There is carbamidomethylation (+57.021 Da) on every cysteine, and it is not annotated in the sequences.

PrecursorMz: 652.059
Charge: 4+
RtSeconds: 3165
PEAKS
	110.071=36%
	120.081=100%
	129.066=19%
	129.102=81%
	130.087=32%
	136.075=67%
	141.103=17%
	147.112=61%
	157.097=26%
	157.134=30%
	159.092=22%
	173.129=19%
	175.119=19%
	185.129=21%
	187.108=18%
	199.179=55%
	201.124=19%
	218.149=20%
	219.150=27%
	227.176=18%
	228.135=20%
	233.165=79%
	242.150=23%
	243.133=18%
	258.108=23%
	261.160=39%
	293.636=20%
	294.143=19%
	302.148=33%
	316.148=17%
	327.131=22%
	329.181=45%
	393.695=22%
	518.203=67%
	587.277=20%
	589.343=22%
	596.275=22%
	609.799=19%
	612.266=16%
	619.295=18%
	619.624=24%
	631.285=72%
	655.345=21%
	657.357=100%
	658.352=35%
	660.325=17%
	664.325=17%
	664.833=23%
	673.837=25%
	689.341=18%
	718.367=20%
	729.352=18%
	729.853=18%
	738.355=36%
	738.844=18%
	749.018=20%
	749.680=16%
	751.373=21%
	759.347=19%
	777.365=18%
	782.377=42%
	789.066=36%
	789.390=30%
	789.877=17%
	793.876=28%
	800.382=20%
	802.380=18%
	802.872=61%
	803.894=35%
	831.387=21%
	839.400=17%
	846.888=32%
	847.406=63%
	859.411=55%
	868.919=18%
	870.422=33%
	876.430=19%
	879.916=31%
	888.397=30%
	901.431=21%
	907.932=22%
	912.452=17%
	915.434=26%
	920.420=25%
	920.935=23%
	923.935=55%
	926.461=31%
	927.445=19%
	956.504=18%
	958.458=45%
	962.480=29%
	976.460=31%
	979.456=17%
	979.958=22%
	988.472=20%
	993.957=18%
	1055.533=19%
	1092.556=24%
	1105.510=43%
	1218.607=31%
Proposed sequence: M[Oxidation]QQNIQELEEQLEEEESARQK
Posterior probability: 0.99
Chemical formula: C105H173N31O44S
Share of listed intensity explained: 32%
Observed mass: 2604.207 Da
Stretches of unproven order: M1-Q2, Q3-N4, S17-Q20
Assigned peaks:
147.112	y1
589.343	y5
976.460	y8
1105.510	y9
1218.607	y10
609.799	y10 2+
673.837	y11 2+
738.355	y12 2+
802.872	y13 2+
859.411	y14 2+
923.935	y15 2+
777.365	y19 3+
518.203	b4
631.285	b5
759.347	b6
888.397	b7
129.102	y1-H2O
130.087	y1-NH3
958.458	y8-H2O
664.833	y11-H2O 2+
729.352	y12-H2O 2+
729.853	y12-NH3 2+
793.876	y13-H2O 2+
915.434	y15-NH3 2+
979.456	y16-NH3 2+
979.958	y16-NH3 2+ isotope

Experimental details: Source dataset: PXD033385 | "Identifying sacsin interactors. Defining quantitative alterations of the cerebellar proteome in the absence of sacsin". The study's record names Homo sapiens and Mus musculus. The study asks what sacsin, the protein lost in the neurodegenerative ataxia ARSACS, does in neurons. Endogenous sacsin was immunoprecipitated from SH-SY5Y cells differentiated into neurons, with SACS knockout cells as the negative control, to find its interactors. Label-free proteomics compared cerebella of 5-month-old Sacs knockout and wild-type mice (3 each, each injected twice). Sample details: strain: C57BL/6; material: cerebellum; genotype: Sacs knockout; extract: whole tissue lysate (8 M urea); method: Orbitrap Exploris 480. Digest: trypsin. The fragments were produced by HCD.